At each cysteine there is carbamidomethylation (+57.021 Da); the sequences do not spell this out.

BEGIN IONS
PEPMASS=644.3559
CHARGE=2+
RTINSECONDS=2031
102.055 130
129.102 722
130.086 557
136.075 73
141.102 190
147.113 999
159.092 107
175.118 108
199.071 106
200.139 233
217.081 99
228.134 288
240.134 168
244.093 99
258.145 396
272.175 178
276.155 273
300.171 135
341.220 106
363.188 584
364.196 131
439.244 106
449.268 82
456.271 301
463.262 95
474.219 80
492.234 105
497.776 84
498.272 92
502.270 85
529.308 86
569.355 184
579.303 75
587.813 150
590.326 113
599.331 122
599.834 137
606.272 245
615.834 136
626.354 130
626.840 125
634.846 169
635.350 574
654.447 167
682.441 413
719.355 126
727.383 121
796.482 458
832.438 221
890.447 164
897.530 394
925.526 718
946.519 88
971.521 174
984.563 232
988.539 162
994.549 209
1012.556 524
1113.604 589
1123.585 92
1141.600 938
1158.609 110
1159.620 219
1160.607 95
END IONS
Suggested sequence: LWRLLNESEK
Match probability: 99%
Mods: none | Mass error: -0.8 ppm | Intensity explained: 83% | Bond coverage: 9 of 9 | Order not fixed by the main ion series: none
What each peak is: 102.06 is Imm-E; 129.10 is y(1)-H2O; 130.09 is y(1)-NH3; 147.11 is y(1); 159.09 is Imm-W; 199.07 is ES-H2O internal; 200.14 is LN-CO internal; 217.08 is ES internal; 228.13 is LN internal; 244.09 is NE internal; 258.15 is y(2)-H2O; 272.18 is a(2); 276.16 is y(2); 300.17 is b(2); 341.22 is LLN internal; 363.19 is y(3); 439.24 is b(3)-NH3; 456.27 is b(3); 463.26 is b(7)^2; 474.22 is y(4)-H2O; 492.23 is y(4); 497.78 is b(8)-H2O^2; 498.27 is b(8)-NH3^2; 569.36 is b(4); 579.30 is y(9)-NH3^2; 587.81 is y(9)^2; 606.27 is y(5); 635.35 is parent-H2O^2; 654.45 is a(5); 682.44 is b(5); 719.36 is y(6); 796.48 is b(6); 832.44 is y(7); 897.53 is a(7); 925.53 is b(7); 971.52 is y(8)-NH3; 984.56 is a(8); 988.54 is y(8); 994.55 is b(8)-H2O; 1012.56 is b(8); 1113.60 is a(9); 1123.59 is b(9)-H2O; 1141.60 is b(9)

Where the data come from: The method of fragmentation was HCD. Source: synthetic peptides.